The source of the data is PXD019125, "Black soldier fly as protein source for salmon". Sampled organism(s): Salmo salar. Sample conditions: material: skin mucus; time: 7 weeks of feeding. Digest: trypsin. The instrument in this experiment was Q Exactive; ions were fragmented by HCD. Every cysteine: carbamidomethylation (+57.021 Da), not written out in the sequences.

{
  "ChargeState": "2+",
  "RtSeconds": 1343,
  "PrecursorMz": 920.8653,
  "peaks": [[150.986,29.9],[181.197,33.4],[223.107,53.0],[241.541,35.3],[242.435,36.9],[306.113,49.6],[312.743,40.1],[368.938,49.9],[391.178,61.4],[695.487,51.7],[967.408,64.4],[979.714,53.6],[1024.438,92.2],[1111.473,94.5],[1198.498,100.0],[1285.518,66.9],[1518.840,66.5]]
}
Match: SSMSYSSSGGGGGGGTMSMR
Probability correct: 0.90
Competing matches: none in contention
Modifications: none | Elemental formula: C69H113N23O30S3 | Theoretical neutral mass: 1839.7186 Da | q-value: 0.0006 | Observed mass: 1839.716 Da | Residues whose order the peaks leave open: S1-M3, S4-Y5, G10-R20
Labelled peaks: 1198.498 (y14), 1111.473 (y13), 1024.438 (y12), 1285.518 (y15), 967.408 (y11), 306.113 (b3)